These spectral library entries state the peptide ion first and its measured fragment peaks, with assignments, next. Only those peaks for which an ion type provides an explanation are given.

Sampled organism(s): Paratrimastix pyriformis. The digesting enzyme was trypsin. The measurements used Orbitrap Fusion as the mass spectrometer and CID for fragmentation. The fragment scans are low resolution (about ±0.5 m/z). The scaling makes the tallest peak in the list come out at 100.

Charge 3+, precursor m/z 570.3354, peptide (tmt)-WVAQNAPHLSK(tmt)
376.3 (35) = y1
406.0 (91) = y5++
415.1 (27) = b5++
441.5 (10) = y6++ or b6-H2O++
450.5 (34) = b6++
463.4 (100) = y2
464.3 (24) = y2 M+1
515.5 (28) = b2
564.7 (90) = p-H2O+++
576.5 (56) = y3
577.5 (10) = y3 M+1
623.9 (39) = b9++
667.3 (22) = b10++
713.4 (27) = y4
714.4 (29) = b4
810.5 (38) = y5
828.5 (26) = b5
829.5 (12) = b5 M+1
899.4 (82) = b6
900.5 (49) = b6 M+1
Certainty: near certain

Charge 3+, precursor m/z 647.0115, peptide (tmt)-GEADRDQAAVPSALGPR
255.3 (7) = y2-NH3
312.3 (14) = y3-NH3
379.8 (10) = b5++
416.3 (15) = b2
437.3 (63) = b6++
487.3 (10) = b3
501.3 (15) = b7++
513.3 (8) = y5
536.8 (12) = b8++
572.3 (40) = b9++
600.4 (12) = y6
602.3 (51) = b4
603.2 (8) = b4 M+1
621.8 (63) = b10++
641.2 (27) = p-H2O+++
669.3 (74) = y13++
697.4 (100) = y7
698.4 (13) = y7 M+1
713.8 (11) = b12++
740.4 (13) = b5-H2O or b13-H2O++
741.4 (14) = b5-NH3
749.4 (42) = b13++
762.4 (30) = y15++
796.6 (25) = y8
805.9 (34) = b14++
826.9 (7) = y16++
834.5 (37) = b15++
867.6 (32) = y9
938.7 (14) = y10
1066.7 (33) = y11
1181.8 (9) = y12
Certainty: near certain

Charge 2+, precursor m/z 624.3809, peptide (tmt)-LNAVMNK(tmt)
315.3 (16) = a1
343.3 (33) = b1
376.4 (26) = y1
429.4 (4) = a2
457.3 (30) = b2
458.3 (2) = b2 M+1
473.4 (4) = y2-NH3
490.3 (28) = y2
500.3 (19) = a3
528.3 (62) = b3
529.3 (3) = b3 M+1
599.4 (14) = a4
610.4 (2) = b4-NH3
615.8 (100) = p-H2O++
621.4 (2) = y3
627.4 (5) = b4
720.5 (38) = y4
721.5 (5) = y4 M+1
740.6 (5) = b5-H2O
758.4 (21) = b5
791.5 (25) = y5
872.5 (14) = b6
873.6 (8) = b6 M+1
888.5 (5) = y6-NH3
905.6 (79) = y6
Certainty: near certain

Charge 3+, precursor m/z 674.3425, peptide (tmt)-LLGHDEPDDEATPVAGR
303.3 (5) = y3
325.8 (13) = b4++
343.3 (5) = b1
383.3 (52) = b5++
439.0 (11) = b6-H2O++
447.8 (100) = b6++
456.4 (9) = b2
496.3 (8) = b7++
499.3 (63) = y5
500.4 (4) = y5 M+1
513.3 (19) = b3
553.8 (40) = b8++
564.2 (58) = y11++
600.3 (37) = y6
601.5 (4) = y6 M+1
602.3 (9) = b9-H2O++
611.3 (81) = b9++
628.9 (8) = y12++
650.6 (21) = b4
711.3 (37) = b11++
752.9 (35) = b12-H2O++
761.9 (25) = b12++
765.5 (22) = b5
800.6 (33) = y8
894.7 (79) = b6
915.5 (26) = y9
1030.5 (7) = y10
1109.6 (6) = y11-H2O
1127.7 (64) = y11
1128.6 (5) = y11 M+1
1256.7 (4) = y12
Certainty: near certain

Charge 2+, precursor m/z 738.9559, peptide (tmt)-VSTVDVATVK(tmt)
301.3 (14) = a1
329.3 (23) = b1
376.3 (50) = y1
416.3 (13) = b2
475.3 (21) = y2
489.2 (3) = a3
499.4 (6) = b3-H2O
517.4 (25) = b3
576.4 (35) = y3
588.5 (7) = a4
598.4 (9) = b4-H2O
616.4 (19) = b4
647.4 (44) = y4
728.5 (3) = y5-H2O
729.9 (52) = p-H2O++
731.4 (100) = b5
746.5 (52) = y5
747.5 (5) = y5 M+1
802.5 (3) = a6
830.4 (34) = b6
861.5 (40) = y6
901.6 (27) = b7
960.7 (20) = y7
1002.6 (17) = b8
1003.7 (3) = b8 M+1
1061.6 (12) = y8
1083.6 (20) = b9-H2O
1101.7 (10) = b9
1130.8 (4) = y9-H2O
1148.8 (51) = y9
Certainty: near certain

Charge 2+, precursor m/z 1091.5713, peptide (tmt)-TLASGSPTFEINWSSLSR
331.3 (26) = b1
416.3 (28) = a2
444.2 (42) = b2 or y4-H2O
515.4 (50) = b3
549.2 (15) = y5
602.4 (33) = b4
659.4 (48) = b5
660.4 (25) = b5 M+1
746.4 (100) = b6
747.4 (46) = b6 M+1
944.6 (13) = b8
945.5 (23) = y8-NH3
1220.6 (26) = b10
1436.7 (60) = y12
1523.7 (14) = y13
1667.8 (17) = y15
1738.9 (21) = y16
Certainty: near certain